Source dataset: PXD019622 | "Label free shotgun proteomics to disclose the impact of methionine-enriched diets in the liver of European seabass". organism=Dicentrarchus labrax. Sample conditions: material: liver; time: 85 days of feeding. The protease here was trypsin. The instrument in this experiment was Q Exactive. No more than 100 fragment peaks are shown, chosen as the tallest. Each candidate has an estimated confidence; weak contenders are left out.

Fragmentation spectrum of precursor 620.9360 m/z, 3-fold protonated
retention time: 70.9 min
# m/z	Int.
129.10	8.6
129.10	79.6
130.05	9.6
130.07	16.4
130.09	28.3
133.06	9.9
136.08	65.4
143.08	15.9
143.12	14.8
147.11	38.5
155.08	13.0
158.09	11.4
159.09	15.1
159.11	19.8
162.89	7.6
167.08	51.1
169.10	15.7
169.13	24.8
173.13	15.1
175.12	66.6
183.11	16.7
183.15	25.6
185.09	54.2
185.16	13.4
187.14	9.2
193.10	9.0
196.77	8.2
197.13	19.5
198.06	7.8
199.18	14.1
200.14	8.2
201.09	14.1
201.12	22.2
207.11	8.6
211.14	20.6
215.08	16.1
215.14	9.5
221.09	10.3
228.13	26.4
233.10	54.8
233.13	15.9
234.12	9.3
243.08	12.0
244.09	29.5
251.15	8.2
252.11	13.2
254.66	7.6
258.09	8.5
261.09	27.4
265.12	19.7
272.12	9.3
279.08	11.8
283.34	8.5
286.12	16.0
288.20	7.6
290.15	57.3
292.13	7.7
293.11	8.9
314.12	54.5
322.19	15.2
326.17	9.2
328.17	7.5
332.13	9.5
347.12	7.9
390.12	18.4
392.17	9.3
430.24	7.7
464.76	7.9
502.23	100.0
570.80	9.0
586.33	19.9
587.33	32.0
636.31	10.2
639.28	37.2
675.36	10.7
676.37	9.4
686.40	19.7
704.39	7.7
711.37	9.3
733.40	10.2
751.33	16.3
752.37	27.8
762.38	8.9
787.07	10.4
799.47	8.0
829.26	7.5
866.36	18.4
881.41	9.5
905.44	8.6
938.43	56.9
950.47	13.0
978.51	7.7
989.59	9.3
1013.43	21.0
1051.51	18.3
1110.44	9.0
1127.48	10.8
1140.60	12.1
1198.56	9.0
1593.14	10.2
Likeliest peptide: EMAAEMM(+15.99)IGELHPDDR (favoured, 80%); alternatively EMAAEM(+15.99)MIGELHPDDR (outside chance, 15%)
The site of the modification is ambiguous.
Protein: Cytochrome b5 (cyb5a, A0A8C4NQ54)
Observed mass: 1859.786 Da
Peak assignments, assuming the first:
- y1 +R, 175.12
- y2 +D, 290.15
- y4 +PD, 502.23
- y5 +H, 639.28
- y6 +L, 752.37
- y7 +E, 881.41
- y8 +G, 938.43
- y9 +I, 1051.51
- y10 +M(+15.99), 1198.56
- b2 +EM, 261.09
- b3 +A, 332.13
- y1-NH3, 158.09
- b2-H2O, 243.08
- b3-H2O, 314.12
- a2, 233.10
- int(AAE), 272.12
- int(MM(+15.99)I), 392.17